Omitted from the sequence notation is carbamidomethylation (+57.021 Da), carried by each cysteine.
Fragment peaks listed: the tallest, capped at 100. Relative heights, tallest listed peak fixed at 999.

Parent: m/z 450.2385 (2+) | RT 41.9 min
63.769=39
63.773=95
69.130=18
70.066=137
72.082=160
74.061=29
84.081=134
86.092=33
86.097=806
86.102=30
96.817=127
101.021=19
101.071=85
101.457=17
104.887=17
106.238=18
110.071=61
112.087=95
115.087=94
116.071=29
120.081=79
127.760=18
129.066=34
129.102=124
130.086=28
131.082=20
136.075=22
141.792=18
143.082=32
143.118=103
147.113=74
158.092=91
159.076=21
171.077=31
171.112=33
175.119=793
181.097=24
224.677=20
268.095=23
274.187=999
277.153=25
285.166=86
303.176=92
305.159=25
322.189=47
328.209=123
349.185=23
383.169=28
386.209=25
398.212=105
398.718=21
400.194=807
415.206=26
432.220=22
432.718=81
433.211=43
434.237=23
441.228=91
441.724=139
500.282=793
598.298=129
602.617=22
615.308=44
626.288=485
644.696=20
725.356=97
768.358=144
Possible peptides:
- AGRDPEVR: high, 95%
Monoisotopic mass: 898.4621 Da; Explained intensity: 62%; Cleavages seen: 5 of 7; Precursor neutral mass: 898.462 Da
Fragment matches: y2 (274.187) | b4 (400.194) | y4 (500.282) | y1 (175.119) | b6 (626.288) | Imm-V (72.082) | prec-NH3²⁺ (441.724) | Imm-P (70.066) | a6 (598.298) | b7 (725.356) | Imm-R-NH3 (112.087) | prec-H2O²⁺ (441.228) | y1-NH3 (158.092) | b3 (285.166) | a2 (101.071) | y5 (615.308) | b2 (129.066) | b4-NH3 (383.169) | y6²⁺ (386.209)

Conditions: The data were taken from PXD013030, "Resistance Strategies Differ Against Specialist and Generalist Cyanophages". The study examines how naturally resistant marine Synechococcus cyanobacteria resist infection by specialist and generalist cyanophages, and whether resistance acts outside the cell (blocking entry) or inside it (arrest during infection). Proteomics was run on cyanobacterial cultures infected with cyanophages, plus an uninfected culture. Conditions of this sample: organism: Synechococcus; treatment: cyanophage infection. Peptides were generated by digestion with trypsin. Acquisition details: instrument Q Exactive, fragmentation HCD.